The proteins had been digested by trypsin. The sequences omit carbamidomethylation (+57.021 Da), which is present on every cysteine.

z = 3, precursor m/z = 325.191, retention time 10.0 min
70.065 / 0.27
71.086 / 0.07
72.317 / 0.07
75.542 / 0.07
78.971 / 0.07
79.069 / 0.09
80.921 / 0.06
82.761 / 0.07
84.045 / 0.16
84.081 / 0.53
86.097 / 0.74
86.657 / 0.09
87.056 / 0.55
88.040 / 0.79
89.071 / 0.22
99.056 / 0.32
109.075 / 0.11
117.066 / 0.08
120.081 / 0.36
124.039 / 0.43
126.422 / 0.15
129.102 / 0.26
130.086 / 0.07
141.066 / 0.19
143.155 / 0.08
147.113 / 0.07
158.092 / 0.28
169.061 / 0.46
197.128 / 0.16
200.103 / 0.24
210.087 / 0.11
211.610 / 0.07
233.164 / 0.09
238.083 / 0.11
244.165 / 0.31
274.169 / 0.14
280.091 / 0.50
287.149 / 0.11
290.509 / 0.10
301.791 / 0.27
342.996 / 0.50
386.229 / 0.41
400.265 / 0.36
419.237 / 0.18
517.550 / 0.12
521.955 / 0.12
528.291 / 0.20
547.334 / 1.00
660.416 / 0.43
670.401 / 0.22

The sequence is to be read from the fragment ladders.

The precursor ion at m/z 325.191 carries charge 3+, so its neutral mass is 972.551 Da.

y series | from C-terminus | start H2O + H+ (19.018):
y1 147.113: +128.095 = K
y2 244.165: +97.052 = P
y3 400.265: +156.100 = R
y4 547.334: +147.069 = F
y5 660.416: +113.082 = L/I
Remaining mass between the last y ion and MH+: 313.14 = a stretch of undetermined residues

What the steps support is {313.14}LFRPK; they leave the rest open. L is written for L/I.

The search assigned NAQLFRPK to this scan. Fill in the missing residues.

NAQ weighs 313.139, for the gap of 313.14.
Its calculated mass is 972.550 Da, and the precursor gives 972.551.

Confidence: almost certain
Assignments: 70.065 -> Imm-P, 84.045 -> Imm-Q-NH3, 84.081 -> Imm-K-NH3, 86.097 -> Imm-L/I, 87.056 -> a1, 120.081 -> Imm-F, 129.102 -> y1-H2O, 130.086 -> y1-NH3, 147.113 -> y1, 158.092 -> a2, 169.061 -> b2-NH3, 200.103 -> internal AQ, 244.165 -> y2, 274.169 -> y4++, 386.229 -> y6-NH3++, 400.265 -> y3, 547.334 -> y4, 660.416 -> y5